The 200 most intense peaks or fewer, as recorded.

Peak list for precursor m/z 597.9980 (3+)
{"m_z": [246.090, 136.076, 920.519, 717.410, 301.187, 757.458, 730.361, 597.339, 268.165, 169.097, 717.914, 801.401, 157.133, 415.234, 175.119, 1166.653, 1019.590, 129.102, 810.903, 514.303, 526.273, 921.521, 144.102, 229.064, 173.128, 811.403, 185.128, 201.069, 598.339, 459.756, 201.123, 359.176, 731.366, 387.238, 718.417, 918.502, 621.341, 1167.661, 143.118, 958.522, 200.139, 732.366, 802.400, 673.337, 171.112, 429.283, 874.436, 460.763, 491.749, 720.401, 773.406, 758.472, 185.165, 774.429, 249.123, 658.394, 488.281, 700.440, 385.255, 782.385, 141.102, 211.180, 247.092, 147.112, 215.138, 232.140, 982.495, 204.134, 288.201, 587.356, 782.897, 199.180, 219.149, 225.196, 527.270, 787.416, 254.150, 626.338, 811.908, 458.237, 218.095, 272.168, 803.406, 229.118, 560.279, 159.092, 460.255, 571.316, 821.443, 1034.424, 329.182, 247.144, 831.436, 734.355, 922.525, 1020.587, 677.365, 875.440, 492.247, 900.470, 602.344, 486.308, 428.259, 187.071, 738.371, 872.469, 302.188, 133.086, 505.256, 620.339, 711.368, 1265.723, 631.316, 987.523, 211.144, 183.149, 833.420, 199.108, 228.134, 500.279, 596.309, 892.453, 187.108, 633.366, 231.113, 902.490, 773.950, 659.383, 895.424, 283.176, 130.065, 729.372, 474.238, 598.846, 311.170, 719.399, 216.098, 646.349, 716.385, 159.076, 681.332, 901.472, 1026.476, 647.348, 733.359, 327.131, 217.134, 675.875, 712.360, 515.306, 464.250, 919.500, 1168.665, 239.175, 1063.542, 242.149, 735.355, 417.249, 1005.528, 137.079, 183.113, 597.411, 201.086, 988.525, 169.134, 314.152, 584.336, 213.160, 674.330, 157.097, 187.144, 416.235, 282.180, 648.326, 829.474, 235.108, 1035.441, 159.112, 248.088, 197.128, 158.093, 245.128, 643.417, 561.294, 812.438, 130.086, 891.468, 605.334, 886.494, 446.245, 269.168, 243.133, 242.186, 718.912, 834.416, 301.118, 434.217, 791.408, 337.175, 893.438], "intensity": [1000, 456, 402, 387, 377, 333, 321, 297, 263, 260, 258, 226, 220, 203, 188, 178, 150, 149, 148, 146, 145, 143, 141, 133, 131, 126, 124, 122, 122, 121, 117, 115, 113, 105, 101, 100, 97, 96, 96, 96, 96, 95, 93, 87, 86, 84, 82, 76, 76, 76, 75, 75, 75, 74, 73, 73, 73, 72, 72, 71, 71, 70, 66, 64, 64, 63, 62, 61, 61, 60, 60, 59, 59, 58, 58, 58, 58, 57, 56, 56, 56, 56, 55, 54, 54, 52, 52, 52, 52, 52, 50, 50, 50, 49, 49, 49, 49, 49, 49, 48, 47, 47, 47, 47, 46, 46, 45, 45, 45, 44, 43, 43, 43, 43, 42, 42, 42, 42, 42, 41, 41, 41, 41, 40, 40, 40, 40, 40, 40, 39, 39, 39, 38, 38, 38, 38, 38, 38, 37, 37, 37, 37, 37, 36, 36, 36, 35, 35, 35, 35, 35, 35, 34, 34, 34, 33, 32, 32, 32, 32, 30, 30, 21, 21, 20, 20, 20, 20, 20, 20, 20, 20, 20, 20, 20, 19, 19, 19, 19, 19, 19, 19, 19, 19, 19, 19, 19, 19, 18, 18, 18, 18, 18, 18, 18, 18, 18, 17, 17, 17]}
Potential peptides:
1) MNIPAVFVYGGTIKPGK, probability 99%
Modifications: none
Precursor error: -1.8 ppm
Matched intensity: 42%
Bonds covered: 13 of 16
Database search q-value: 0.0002
Neutral mass: 1790.972 Da
Ion assignments: 129.102 is y1-H2O, 130.086 is y1-NH3, 136.076 is immonium Y, 137.079 is immonium Y iso1, 147.112 is y1, 187.108 is y2-NH3, 204.134 is y2, 216.098 is GGT internal, 218.095 is a2, 229.064 is b2-NH3, 246.090 is b2, 247.092 is b2 iso1, 268.165 is PAV internal, 269.168 is PAV internal iso1, 282.180 is IPA internal, 283.176 is y3-H2O, 301.187 is y3, 302.188 is y3 iso1, 329.182 is GGTI internal, 359.176 is b3, 415.234 is PAVF internal, 416.235 is PAVF internal iso1, 417.249 is AVFV internal, 429.283 is y4, 514.303 is PAVFV internal, 515.306 is PAVFV internal iso1, 527.270 is b5, 598.339 is a6, 626.338 is b6, 633.366 is y12++, 643.417 is y6, 677.365 is PAVFVY internal, 700.440 is y7, 717.410 is y14++, 717.914 is y14++ iso1, 718.417 is y14++ iso2, 718.912 is y14++ iso3, 757.458 is y8, 773.406 is b7, 773.950 is y15++, 872.469 is b8, 920.519 is y9, 921.521 is y9 iso1, 922.525 is y9 iso2, 1019.590 is y10, 1020.587 is y10 iso1, 1166.653 is y11, 1167.661 is y11 iso1, 1168.665 is y11 iso2, 1265.723 is y12

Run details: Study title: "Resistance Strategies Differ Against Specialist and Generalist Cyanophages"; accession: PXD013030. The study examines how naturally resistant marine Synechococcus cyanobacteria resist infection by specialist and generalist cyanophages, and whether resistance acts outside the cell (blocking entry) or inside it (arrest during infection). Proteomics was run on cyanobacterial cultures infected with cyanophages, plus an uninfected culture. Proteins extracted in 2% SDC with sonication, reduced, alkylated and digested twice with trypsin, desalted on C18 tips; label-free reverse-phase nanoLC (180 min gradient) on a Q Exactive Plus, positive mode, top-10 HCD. Sample details: organism: Synechococcus; treatment: uninfected. Proteins were digested with trypsin. For these spectra the fragmentation method was HCD.